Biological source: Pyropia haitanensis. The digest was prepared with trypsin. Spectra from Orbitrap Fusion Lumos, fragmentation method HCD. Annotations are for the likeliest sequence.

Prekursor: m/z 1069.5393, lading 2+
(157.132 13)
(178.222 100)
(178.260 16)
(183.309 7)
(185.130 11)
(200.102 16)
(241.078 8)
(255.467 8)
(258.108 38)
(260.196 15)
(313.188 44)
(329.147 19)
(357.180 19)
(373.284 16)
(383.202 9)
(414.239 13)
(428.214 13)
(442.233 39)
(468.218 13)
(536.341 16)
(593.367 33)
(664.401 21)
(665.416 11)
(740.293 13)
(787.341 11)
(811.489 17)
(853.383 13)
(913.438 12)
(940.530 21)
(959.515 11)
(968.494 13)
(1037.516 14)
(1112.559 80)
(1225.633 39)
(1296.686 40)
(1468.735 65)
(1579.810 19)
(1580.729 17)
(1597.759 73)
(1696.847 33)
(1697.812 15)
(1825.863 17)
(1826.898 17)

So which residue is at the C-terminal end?
Lysine (K)

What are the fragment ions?
260.20 → y2
373.28 → y3
536.34 → y4
593.37 → y5
664.40 → y6
940.53 → y8
1112.56 → y10
1225.63 → y11
1296.69 → y12
1468.74 → y14
1597.76 → y15
1696.85 → y16
1825.86 → y17
185.13 → b2
313.19 → b3
442.23 → b4
913.44 → b9
1037.52 → y9-H2O
1580.73 → y15-NH3
157.13 → a2
200.10 → int AQ
258.11 → int QE
329.15 → int AQE
357.18 → int QEV
428.21 → int AQEV

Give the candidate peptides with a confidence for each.
LAQEVEGDALGDEFAGYILK
Confidence in the match: almost certain, 99%

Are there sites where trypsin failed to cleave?
None.

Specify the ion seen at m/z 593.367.
The peak at m/z 593.367 is the ion y5, which here means the last 5 residues (GYILK), charge 1+.

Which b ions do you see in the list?
b2, b3, b4 and b9.

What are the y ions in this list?
y2, y3, y4, y5, y6, y8, y10, y11, y12, y14, y15, y16 and y17.